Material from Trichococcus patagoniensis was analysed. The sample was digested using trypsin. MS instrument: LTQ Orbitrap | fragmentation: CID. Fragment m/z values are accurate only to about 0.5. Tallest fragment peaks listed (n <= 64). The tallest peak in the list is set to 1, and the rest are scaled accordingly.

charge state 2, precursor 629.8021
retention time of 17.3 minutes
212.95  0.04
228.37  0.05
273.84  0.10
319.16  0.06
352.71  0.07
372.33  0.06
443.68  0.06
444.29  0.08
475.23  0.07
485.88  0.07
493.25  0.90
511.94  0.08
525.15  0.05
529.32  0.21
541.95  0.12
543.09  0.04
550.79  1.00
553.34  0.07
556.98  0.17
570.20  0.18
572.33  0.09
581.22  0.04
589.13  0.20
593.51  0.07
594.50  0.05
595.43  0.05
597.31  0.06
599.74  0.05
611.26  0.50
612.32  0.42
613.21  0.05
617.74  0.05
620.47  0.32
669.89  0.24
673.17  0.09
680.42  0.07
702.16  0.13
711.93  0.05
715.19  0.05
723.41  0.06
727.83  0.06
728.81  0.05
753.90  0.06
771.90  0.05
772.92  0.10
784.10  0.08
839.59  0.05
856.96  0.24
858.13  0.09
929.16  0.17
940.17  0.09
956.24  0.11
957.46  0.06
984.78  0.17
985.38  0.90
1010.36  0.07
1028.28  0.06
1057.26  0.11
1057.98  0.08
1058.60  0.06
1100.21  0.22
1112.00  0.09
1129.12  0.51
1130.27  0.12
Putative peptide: SADPDALNGVDGK
Probability: 99%
Modified residues: none
Error: +4.7 ppm
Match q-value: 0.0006
Source protein: PepS aminopeptidase (C8U37_11095, A0A2T5IK37)
Observed mass: 1257.590 Da
Stretches of unproven order: S1-A2, P4-D5, G9-V10, D11-G12
Peak identities: 273.84: b3, 485.88: b5, 493.25: y10++, 550.79: y11++, 556.98: b6, 589.13: y6, 620.47: prec-H2O++, 669.89: b7, 702.16: y7, 784.10: b8, 940.17: b10, 985.38: y10, 1100.21: y11, 1112.00: b12